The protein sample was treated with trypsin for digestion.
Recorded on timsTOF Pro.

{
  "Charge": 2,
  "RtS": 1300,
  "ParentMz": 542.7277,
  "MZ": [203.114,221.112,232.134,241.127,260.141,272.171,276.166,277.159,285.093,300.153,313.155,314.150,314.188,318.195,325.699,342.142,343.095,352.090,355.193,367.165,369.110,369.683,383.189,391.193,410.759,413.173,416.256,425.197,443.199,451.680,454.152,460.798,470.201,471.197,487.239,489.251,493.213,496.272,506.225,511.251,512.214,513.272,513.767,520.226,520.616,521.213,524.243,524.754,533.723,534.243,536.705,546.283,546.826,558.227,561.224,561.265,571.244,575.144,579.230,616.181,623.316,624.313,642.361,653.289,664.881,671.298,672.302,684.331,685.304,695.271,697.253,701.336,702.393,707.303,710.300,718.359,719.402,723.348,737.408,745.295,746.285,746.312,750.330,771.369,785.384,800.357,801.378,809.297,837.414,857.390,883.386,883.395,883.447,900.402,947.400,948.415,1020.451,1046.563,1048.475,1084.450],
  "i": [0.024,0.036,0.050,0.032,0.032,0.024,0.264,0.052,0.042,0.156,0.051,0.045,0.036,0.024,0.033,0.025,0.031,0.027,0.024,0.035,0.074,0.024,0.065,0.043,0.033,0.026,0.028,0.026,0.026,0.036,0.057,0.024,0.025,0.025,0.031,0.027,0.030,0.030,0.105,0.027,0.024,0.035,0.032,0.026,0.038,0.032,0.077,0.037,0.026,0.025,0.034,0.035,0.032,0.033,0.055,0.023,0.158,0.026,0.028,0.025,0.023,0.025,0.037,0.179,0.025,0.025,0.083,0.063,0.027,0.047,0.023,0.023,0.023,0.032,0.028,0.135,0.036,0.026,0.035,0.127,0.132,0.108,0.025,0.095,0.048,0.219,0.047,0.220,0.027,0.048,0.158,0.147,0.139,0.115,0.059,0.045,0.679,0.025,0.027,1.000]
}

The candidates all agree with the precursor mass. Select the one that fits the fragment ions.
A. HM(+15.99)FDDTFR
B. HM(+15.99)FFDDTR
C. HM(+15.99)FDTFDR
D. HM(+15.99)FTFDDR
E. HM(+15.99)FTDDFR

The peptide is HM(+15.99)FFDDTR (B). In terms of matched b and y ions, the counts are 3 for A, 8 for B, 3 for C, 3 for D and 3 for E.

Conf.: 99%
Ions assigned:
y2+	276.166
y3+	391.193
y4+	506.225
y5+	653.289
y6+	800.357
y7+	947.400
b4+	579.230
b6+	809.297
y7-CH4SO+	883.395
b4-H2O+	561.224
b6-CH4SO+	745.295
precursor-H2O++	533.723
precursor+	1084.450